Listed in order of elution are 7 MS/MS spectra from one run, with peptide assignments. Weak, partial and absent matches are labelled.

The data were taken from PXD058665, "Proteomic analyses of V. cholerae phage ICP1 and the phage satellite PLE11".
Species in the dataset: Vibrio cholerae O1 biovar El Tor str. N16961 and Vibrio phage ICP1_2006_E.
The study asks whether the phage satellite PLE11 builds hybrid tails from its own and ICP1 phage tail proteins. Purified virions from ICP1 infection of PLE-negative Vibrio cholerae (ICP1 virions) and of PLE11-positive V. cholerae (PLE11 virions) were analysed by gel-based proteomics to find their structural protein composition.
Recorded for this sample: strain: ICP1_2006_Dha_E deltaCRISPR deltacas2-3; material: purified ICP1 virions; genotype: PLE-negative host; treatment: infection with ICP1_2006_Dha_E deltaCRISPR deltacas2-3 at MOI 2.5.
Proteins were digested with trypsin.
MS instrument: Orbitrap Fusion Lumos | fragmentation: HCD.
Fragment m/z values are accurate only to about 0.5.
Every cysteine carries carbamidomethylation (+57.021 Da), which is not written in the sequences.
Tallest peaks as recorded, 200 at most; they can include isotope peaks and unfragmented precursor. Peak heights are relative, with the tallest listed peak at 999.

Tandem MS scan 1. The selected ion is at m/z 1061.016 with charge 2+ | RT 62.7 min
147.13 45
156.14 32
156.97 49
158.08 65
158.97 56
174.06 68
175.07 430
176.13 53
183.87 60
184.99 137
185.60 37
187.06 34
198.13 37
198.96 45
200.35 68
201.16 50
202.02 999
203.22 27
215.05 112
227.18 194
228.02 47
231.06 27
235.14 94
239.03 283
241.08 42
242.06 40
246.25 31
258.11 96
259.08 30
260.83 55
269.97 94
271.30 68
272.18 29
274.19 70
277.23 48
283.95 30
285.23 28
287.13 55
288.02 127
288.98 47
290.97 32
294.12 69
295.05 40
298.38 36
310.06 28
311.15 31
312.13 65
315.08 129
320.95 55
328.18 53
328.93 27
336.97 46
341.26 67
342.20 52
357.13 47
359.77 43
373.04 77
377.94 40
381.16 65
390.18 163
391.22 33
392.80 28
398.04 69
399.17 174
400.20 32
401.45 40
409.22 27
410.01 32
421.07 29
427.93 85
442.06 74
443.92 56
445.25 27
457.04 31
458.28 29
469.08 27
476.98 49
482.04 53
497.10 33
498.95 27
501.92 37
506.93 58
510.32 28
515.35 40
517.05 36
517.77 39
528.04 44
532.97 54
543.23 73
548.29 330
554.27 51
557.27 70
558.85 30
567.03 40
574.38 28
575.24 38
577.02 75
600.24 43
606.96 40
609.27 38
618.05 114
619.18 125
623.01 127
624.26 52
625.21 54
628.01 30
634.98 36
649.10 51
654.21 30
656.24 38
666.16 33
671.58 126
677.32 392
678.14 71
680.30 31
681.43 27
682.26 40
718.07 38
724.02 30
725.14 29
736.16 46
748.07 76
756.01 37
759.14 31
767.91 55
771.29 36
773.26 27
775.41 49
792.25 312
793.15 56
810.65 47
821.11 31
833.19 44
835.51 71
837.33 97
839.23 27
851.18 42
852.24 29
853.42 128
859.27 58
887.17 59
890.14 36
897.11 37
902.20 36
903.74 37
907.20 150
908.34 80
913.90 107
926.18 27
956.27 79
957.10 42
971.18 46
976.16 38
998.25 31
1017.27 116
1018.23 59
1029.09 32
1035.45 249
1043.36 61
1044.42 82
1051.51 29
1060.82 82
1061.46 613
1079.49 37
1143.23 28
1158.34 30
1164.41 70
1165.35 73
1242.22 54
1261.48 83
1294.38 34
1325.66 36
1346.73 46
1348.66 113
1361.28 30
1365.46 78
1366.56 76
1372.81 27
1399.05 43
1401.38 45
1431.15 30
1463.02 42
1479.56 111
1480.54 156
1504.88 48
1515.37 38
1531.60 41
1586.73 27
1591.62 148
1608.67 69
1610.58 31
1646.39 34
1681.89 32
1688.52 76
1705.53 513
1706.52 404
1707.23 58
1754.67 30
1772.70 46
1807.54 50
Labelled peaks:
  175.07 y1
  288.02 y2
  548.29 y4
  677.32 y5
  792.25 y6
  907.20 y7
  1035.45 y8
  1164.41 y9
  1479.56 y12
  1608.67 y13
  1705.53 y14
  853.42 y14^2
  202.02 b2
  315.08 b3
  1261.48 y10-NH3
  1591.62 y13-NH3
  184.99 b2-NH3
  398.04 b4-H2O
  399.17 b4-NH3
  625.21 b6-NH3
  174.06 a2
  287.13 a3
  400.20 b4-NH3+i
  678.14 y5+i
  793.15 y6+i
  908.34 y7+i
  1706.52 y14+i
Peptide call: SNITPENSNEKDDEFIIR (confident)
Molecular formula: C89H141N25O35 | Theoretical neutral mass: 2120.0022 Da | Cleavages seen: 13 of 17 | Measured neutral mass: 2120.017 Da

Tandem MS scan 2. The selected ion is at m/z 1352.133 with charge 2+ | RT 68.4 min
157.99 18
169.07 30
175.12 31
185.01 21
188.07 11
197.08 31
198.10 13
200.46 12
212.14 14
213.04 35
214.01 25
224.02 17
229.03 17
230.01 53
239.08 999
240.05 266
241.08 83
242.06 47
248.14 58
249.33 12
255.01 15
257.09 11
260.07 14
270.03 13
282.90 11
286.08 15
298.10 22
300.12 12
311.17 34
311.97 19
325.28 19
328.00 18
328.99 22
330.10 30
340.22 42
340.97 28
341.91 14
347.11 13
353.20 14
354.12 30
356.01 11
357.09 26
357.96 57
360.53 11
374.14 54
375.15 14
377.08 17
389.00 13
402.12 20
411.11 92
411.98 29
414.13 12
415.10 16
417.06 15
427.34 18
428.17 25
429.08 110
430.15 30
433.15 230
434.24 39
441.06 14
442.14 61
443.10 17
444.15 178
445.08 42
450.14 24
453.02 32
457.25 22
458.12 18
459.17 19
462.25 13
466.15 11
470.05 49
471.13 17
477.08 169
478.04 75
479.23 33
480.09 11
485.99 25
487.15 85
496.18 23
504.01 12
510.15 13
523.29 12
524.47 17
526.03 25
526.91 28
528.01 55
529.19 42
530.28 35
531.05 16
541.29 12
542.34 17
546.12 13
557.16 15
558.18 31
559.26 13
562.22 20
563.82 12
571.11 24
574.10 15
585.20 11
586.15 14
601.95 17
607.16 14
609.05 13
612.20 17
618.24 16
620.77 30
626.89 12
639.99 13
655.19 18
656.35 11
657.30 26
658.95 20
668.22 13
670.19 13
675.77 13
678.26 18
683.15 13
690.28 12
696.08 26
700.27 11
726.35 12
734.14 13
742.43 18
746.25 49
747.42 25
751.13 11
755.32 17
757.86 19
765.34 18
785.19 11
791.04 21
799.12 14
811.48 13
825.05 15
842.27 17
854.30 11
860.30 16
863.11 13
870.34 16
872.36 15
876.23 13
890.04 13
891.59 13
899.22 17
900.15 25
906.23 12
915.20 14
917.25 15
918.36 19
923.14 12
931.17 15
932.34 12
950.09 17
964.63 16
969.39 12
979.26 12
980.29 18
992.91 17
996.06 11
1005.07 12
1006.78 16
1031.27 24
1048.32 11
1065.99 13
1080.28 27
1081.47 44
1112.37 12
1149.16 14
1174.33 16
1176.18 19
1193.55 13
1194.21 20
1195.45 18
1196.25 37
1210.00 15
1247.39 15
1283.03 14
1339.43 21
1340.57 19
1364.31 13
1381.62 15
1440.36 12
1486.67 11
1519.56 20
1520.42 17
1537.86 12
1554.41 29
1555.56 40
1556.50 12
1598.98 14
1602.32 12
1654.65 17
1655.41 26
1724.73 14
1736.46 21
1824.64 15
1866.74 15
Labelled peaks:
  248.14 y2
  444.15 y4
  558.18 y5
  746.25 y7
  1080.28 y10
  1339.43 y13
  1194.21 y22^2
  230.01 y2-H2O
  330.10 y3-NH3
  185.01 b2-H2O
  175.12 a2
  402.12 a4
  445.08 y4+i
  559.26 y5+i
  747.42 y7+i
  1340.57 y13+i
Peptide call: SDNIWYTAVVNTGSDYGNSTNPVTK (likely)
Measured neutral mass: 2702.251 Da

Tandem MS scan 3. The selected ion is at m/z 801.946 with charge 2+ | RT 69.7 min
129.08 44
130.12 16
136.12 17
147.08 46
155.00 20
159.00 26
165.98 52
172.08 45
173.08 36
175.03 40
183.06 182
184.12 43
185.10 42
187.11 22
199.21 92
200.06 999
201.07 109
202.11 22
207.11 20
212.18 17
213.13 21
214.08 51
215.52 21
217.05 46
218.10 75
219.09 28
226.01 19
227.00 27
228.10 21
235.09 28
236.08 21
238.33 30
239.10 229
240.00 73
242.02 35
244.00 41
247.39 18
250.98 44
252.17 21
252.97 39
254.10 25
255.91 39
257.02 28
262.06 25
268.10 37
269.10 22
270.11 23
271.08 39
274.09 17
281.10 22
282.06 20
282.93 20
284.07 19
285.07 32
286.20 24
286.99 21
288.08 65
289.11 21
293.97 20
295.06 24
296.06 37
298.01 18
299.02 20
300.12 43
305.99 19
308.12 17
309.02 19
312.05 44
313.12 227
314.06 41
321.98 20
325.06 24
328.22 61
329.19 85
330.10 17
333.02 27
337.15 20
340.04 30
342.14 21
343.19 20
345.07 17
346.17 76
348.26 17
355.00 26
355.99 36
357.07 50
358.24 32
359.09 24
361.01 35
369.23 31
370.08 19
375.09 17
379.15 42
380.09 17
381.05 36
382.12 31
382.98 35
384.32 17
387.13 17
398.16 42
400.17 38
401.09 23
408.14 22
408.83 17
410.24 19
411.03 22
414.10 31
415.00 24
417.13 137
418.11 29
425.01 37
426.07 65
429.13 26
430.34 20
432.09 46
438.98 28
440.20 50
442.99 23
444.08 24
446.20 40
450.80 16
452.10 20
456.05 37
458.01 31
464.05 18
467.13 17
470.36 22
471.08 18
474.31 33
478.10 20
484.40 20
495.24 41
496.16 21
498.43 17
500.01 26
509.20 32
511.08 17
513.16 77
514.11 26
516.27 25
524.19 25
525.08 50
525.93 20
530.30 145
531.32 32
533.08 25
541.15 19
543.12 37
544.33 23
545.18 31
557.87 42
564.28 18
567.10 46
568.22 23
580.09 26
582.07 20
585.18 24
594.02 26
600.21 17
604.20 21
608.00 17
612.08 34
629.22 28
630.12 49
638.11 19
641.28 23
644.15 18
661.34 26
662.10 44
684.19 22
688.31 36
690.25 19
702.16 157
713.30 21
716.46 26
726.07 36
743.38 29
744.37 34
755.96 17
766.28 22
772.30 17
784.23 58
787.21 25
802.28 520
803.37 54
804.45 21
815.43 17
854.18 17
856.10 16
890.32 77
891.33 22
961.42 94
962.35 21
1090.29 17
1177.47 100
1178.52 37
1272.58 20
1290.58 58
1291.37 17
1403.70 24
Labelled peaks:
  147.08 y1
  218.10 y2
  346.17 y3
  417.13 y4
  530.30 y5
  629.22 y6
  961.42 y10
  1177.47 y12
  1290.58 y13
  1403.70 y14
  702.16 y14^2
  313.12 b3
  426.07 b4
  713.30 b7
  329.19 y3-NH3
  1272.58 y13-H2O
  183.06 b2-NH3
  295.06 b3-H2O
  296.06 b3-NH3
  408.14 b4-H2O
  495.24 b5-H2O
  172.08 a2
  285.07 a3
  398.16 a4
  200.06 b2 or y2-H2O
  418.11 y4+i
  531.32 y5+i
  962.35 y10+i
  1178.52 y12+i
Peptide call: AQILSQ[Deamidated]ASSSVLAQAK (confident)
Molecular formula: C68H119N19O25 | Theoretical neutral mass: 1601.8625 Da | Cleavages seen: 11 of 15 | Measured neutral mass: 1601.877 Da

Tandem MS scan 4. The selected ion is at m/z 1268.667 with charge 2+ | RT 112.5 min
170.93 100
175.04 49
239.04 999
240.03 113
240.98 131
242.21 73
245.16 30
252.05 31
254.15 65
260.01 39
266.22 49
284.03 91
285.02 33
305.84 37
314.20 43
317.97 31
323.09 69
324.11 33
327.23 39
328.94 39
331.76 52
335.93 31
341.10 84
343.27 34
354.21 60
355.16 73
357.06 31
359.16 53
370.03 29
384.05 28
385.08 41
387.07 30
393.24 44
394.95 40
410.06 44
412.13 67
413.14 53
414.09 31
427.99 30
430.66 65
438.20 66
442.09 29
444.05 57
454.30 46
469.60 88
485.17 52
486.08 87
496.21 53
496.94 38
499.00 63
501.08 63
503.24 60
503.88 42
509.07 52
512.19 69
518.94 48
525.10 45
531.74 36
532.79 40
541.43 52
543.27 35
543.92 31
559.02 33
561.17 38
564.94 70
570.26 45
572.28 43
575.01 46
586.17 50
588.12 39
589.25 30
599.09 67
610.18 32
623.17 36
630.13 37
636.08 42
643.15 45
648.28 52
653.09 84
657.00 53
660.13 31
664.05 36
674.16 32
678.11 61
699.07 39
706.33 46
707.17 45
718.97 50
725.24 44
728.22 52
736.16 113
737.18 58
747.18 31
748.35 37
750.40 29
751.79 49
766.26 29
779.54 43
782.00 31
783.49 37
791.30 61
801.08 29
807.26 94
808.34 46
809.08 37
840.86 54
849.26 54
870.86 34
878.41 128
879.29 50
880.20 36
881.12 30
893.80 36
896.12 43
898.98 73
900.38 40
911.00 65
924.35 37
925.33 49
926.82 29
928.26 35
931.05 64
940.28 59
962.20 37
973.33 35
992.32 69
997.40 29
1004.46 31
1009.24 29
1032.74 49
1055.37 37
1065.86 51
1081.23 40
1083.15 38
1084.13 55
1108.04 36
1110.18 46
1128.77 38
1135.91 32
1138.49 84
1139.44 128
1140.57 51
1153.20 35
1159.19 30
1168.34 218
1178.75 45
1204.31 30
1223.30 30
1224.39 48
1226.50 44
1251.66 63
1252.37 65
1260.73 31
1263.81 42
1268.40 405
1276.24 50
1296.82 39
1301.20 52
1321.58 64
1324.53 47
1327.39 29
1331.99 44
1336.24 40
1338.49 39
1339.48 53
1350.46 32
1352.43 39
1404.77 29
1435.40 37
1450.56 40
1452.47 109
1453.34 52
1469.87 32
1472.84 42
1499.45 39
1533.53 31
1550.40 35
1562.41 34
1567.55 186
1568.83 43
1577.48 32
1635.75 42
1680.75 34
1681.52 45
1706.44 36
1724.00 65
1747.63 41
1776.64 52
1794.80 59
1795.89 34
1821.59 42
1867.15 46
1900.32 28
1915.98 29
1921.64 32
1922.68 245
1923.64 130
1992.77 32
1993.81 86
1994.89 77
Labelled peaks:
  175.04 y1
  485.17 y3
  992.32 y8
  1139.44 y9
  1252.37 y10
  1339.48 y11
  1567.55 y13
  1680.75 y14
  1794.80 y15
  1922.68 y17
  1993.81 y18
  1168.34 y22^2
  543.27 b6
  284.03 b3-H2O
  525.10 b6-H2O
  653.09 b8-H2O
  586.17 a7
  1140.57 y9+i
  1795.89 y15+i
  1923.64 y17+i
  1994.89 y18+i
Peptide call: LSTVAAAGANLNNSIFIAAHN[Deamidated]YFR (possible); LSTVAAAGANLN[Deamidated]NSIFIAAHNYFR (unlikely); LSTVAAAGANLNN[Deamidated]SIFIAAHNYFR (unlikely)
Measured neutral mass: 2535.319 Da

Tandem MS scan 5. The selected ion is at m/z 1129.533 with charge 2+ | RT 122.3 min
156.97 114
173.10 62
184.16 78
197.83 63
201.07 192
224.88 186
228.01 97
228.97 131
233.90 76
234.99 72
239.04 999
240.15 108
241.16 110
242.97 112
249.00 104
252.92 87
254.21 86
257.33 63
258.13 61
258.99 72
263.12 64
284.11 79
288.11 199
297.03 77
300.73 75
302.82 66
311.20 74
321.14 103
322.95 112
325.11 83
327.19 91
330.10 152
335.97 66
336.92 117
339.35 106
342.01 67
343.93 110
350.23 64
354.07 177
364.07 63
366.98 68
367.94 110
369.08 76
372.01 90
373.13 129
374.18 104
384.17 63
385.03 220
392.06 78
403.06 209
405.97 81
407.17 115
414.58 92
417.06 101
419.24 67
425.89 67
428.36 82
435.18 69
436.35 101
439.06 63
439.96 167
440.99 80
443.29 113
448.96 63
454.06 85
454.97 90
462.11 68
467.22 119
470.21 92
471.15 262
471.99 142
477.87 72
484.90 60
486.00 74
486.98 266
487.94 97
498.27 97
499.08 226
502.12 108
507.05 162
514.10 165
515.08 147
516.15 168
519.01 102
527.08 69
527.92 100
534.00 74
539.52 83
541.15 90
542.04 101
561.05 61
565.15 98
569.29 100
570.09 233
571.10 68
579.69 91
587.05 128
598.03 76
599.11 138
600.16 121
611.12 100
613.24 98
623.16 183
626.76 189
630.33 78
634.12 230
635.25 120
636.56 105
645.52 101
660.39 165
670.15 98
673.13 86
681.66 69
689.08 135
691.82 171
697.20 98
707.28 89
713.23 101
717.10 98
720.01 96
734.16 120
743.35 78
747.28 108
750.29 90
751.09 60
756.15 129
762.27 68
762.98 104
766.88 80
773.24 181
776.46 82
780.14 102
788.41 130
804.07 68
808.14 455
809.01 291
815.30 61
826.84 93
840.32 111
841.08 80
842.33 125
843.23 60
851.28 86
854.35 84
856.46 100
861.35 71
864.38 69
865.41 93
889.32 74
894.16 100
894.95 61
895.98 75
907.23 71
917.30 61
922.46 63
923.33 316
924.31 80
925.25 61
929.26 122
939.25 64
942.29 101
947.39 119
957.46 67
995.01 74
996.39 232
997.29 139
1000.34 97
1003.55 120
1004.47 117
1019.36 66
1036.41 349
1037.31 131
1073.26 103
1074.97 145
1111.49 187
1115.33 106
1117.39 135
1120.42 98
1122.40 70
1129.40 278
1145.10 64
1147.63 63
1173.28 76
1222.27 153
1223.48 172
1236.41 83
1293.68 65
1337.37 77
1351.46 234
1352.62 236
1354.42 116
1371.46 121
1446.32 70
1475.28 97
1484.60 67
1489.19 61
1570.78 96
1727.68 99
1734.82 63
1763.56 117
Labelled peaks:
  407.17 y3
  623.16 y5
  808.14 y7
  923.33 y8
  1036.41 y9
  1371.46 y12
  1484.60 y13
  173.10 b2
  288.11 b3
  403.06 b4
  516.15 b5
  1222.27 b11
  1019.36 y9-NH3
  385.03 b4-H2O
  756.15 b7-H2O
  1120.42 parent-H2O^2
  809.01 y7+i
  924.31 y8+i
  1037.31 y9+i
Peptide call: DGDDIEELATYIN[Deamidated]GQTDLFK (probable); DGDDIEELATYINGQ[Deamidated]TDLFK (unlikely)
Molecular formula: C98H148N22O39 | Theoretical neutral mass: 2257.0274 Da | Cleavages seen: 11 of 19 | Measured neutral mass: 2257.051 Da

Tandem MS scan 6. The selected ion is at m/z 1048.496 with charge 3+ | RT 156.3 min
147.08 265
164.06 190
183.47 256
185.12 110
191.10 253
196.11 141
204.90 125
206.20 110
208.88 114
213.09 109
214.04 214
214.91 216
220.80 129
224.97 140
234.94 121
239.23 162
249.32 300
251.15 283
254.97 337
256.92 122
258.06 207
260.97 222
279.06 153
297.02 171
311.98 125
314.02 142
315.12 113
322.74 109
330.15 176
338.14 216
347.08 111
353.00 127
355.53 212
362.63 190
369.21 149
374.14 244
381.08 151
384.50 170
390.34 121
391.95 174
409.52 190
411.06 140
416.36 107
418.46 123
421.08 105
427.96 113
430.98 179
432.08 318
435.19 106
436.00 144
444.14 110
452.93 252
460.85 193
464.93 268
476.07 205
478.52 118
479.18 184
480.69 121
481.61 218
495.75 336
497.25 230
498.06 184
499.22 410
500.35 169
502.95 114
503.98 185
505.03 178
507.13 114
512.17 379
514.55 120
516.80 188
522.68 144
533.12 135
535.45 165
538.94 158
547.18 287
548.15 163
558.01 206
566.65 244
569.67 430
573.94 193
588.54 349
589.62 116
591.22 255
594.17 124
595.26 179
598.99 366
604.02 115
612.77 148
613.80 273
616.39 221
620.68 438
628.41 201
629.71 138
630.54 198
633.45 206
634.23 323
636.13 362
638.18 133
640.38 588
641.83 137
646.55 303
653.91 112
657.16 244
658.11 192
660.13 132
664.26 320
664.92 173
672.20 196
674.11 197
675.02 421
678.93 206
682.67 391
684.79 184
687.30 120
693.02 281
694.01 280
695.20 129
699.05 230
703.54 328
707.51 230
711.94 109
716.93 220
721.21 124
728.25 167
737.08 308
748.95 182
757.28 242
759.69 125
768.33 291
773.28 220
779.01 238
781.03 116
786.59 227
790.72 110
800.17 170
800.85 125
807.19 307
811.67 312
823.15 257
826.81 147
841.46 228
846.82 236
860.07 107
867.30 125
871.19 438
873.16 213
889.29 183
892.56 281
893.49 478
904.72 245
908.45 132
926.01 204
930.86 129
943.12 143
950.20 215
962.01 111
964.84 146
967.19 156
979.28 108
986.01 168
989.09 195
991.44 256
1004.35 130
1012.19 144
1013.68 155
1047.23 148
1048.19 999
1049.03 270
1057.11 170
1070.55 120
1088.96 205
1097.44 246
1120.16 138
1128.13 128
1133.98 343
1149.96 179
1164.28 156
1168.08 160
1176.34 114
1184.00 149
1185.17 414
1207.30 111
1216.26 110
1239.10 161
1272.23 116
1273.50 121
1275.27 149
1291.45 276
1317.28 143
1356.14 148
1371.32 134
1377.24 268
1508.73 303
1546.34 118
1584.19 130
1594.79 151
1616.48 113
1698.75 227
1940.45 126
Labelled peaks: -
Peptide call: not identified
Measured neutral mass: 3142.466 Da

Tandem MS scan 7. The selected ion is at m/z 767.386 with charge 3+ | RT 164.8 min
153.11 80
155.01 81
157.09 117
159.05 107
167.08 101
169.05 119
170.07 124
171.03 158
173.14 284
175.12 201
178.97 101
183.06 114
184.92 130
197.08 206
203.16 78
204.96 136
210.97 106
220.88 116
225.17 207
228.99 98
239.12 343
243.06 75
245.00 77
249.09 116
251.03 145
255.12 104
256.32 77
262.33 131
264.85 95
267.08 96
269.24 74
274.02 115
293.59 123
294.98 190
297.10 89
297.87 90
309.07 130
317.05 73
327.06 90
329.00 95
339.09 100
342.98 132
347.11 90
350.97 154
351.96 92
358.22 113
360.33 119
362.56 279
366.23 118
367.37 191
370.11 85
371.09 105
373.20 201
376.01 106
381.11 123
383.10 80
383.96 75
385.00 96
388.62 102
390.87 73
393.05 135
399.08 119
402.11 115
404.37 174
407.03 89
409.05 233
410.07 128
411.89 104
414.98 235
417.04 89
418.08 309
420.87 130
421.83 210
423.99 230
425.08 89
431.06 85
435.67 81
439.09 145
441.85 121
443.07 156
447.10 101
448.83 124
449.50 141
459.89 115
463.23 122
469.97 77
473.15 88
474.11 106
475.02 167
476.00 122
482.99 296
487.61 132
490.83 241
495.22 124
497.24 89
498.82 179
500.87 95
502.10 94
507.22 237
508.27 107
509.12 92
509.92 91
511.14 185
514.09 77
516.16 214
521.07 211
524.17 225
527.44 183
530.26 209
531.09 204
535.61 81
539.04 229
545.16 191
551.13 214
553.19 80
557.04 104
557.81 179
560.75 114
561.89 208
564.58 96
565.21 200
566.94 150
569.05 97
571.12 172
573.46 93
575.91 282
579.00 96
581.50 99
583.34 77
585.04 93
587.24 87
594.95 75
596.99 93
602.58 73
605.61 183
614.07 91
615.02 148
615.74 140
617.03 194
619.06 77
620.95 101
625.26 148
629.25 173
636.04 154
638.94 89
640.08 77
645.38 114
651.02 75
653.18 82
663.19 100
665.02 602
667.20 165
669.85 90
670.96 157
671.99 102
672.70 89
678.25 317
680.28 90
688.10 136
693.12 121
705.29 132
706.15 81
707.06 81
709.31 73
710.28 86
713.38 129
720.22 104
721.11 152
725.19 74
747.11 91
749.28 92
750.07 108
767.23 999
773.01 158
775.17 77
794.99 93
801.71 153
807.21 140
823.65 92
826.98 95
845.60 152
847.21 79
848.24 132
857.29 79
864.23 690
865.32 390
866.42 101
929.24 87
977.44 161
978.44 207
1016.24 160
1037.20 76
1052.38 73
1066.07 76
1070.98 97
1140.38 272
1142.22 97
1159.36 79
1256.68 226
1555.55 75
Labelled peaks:
  418.08 y4
  565.21 y5
  678.25 y6
  807.21 y7
  864.23 y8
  977.44 y9
  1140.38 y10
  1159.36 b11
  173.14 a2
  159.05 Imm-W
  865.32 y8+i
Peptide call: SIDGSEGVWLDYLGEIFGVSR isolated at M+1 (confident)
Molecular formula: C104H155N25O34 | Theoretical neutral mass: 2298.1168 Da | Cleavages seen: 7 of 20 | Measured neutral mass: 2299.136 Da (M+1 peak)